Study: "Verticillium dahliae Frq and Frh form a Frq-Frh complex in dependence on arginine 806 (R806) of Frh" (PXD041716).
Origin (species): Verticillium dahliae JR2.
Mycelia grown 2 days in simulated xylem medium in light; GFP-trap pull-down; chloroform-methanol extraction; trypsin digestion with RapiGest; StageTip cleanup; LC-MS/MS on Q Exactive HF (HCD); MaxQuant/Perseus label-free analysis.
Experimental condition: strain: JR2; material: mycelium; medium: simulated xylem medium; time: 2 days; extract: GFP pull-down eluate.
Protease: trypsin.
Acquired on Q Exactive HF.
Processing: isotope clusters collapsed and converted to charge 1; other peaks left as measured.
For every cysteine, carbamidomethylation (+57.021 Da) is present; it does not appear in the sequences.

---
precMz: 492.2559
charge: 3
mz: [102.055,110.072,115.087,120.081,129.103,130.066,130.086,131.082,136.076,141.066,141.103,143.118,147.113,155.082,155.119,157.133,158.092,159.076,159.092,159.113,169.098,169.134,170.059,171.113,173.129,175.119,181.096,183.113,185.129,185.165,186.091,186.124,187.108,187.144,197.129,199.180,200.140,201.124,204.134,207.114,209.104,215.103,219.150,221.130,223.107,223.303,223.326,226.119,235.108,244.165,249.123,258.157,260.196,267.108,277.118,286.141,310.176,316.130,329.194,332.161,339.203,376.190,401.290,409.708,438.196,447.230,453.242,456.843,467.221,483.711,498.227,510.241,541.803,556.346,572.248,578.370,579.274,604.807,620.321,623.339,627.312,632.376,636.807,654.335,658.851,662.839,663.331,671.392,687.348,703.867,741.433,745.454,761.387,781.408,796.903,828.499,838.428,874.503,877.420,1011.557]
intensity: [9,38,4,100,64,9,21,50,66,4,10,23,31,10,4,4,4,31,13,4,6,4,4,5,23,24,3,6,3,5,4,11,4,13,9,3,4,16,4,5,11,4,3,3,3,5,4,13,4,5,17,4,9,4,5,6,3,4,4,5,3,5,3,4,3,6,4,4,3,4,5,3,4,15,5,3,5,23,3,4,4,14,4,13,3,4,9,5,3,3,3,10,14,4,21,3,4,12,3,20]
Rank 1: SAAYAHELPAFGIK
Posterior probability: 0.90
Error: -10.7 ppm
Intensity explained: 54%
Bond coverage: 10 of 13
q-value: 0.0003
Measured neutral mass: 1473.746 Da
Explained peaks: 102.055 -> imm(E), 110.072 -> imm(H), 120.081 -> imm(F), 129.103 -> y1-H2O, 130.086 -> y1-NH3, 131.082 -> a2, 136.076 -> imm(Y), 141.066 -> b2-H2O, 141.103 -> internal PA-CO, 143.118 -> internal GI-CO, 147.113 -> y1, 159.076 -> b2, 159.113 -> y3++, 169.098 -> internal PA, 171.113 -> internal GI, 207.114 -> internal AY-CO, 209.104 -> internal AH, 235.108 -> internal AY, 260.196 -> y2, 267.108 -> internal HE, 541.803 -> y10++, 623.339 -> y11++, 632.376 -> y6, 658.851 -> y12++, 745.454 -> y7, 874.503 -> y8, 1011.557 -> y9